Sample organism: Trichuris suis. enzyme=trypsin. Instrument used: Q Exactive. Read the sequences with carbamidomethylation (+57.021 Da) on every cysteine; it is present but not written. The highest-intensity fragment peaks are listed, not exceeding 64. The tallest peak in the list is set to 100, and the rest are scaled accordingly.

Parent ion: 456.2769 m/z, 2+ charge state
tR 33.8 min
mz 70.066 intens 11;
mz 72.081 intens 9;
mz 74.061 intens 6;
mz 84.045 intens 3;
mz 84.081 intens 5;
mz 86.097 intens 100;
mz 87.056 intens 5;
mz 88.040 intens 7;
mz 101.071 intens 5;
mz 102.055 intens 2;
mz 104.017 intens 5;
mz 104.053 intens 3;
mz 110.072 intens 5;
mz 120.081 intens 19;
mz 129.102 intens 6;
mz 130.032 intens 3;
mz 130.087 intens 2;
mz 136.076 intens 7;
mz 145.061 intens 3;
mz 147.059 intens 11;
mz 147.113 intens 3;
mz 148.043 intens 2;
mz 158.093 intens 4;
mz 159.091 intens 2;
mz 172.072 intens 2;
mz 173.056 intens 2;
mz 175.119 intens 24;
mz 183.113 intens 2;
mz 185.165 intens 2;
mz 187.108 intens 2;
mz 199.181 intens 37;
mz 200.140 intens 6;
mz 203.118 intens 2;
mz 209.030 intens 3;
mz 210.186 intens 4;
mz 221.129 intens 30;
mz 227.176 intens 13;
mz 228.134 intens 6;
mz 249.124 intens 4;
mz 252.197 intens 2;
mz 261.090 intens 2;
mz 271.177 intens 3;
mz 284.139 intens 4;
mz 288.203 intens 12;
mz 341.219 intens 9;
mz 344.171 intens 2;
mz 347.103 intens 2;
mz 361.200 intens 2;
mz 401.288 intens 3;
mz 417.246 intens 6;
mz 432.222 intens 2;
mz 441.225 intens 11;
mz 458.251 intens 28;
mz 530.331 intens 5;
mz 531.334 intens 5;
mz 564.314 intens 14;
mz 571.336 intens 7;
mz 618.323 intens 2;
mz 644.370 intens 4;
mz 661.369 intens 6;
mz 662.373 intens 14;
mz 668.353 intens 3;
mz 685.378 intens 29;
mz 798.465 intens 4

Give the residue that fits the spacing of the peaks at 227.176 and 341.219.
Gap 114.043: asparagine (N), residue mass 114.043.

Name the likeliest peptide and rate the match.
LLNIPWR, secure, 99%

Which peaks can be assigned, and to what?
  175.119 y(1)
  361.200 y(2)
  458.251 y(3)
  571.336 y(4)
  685.378 y(5)
  798.465 y(6)
  227.176 b(2)
  341.219 b(3)
  158.093 y(1)-NH3
  344.171 y(2)-NH3
  441.225 y(3)-NH3
  668.353 y(5)-NH3
  199.181 a(2)
  200.140 internal LN-CO
  228.134 internal LN
  284.139 internal PW
  70.066 P immonium
  86.097 L/I immonium
  87.056 N immonium
  159.091 W immonium

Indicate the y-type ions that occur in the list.
y1, y2, y3, y4, y5 and y6.